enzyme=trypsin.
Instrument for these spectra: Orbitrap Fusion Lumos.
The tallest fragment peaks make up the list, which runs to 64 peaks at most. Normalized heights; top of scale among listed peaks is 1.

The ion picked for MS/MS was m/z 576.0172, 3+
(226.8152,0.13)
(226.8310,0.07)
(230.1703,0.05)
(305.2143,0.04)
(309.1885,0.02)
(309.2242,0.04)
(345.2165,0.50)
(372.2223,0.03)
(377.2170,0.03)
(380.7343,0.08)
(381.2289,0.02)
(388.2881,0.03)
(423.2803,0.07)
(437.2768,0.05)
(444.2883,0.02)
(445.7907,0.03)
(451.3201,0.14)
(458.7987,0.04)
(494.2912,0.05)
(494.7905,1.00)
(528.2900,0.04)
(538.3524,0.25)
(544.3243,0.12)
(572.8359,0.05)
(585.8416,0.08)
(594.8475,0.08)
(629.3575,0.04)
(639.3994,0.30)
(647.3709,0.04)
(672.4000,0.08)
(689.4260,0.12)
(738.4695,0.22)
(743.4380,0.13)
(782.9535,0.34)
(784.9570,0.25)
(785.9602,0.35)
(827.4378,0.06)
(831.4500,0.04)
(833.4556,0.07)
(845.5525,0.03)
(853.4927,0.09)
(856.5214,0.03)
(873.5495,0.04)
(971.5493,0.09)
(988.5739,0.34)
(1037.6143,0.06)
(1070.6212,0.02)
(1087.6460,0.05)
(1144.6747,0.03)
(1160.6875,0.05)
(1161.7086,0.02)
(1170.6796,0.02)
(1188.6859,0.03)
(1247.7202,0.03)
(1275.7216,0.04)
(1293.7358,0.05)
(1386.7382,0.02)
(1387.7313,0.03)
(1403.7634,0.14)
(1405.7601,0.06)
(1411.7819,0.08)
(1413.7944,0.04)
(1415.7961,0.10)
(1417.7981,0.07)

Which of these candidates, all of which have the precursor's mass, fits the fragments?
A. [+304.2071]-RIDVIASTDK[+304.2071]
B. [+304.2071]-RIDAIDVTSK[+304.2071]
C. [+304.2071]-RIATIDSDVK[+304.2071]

Final answer: B, [+304.2071]-RIDAIDVTSK[+304.2071].

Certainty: very strong
Ions assigned: 305.21 = whole tag | 345.22 = b3(2+) | 372.22 = b4-17(2+) | 380.73 = b4(2+) | 437.28 = b5(2+) | 451.32 = y1 | 494.79 = b6(2+) | 538.35 = y2 | 544.32 = b7(2+) | 585.84 = b8-18(2+) | 594.85 = b8(2+) | 629.36 = b9-18(2+) | 639.40 = y3 | 672.40 = b3-17 | 689.43 = b3 | 738.47 = y4 | 743.44 = b4-17 | 845.55 = a5 | 853.49 = y5 | 856.52 = b5-17 | 873.55 = b5 | 971.55 = b6-17 | 988.57 = b6 | 1037.61 = y7 | 1070.62 = b7-17 | 1087.65 = b7 | 1160.69 = a8 | 1170.68 = b8-18 | 1188.69 = b8 | 1247.72 = y9-18 | 1275.72 = b9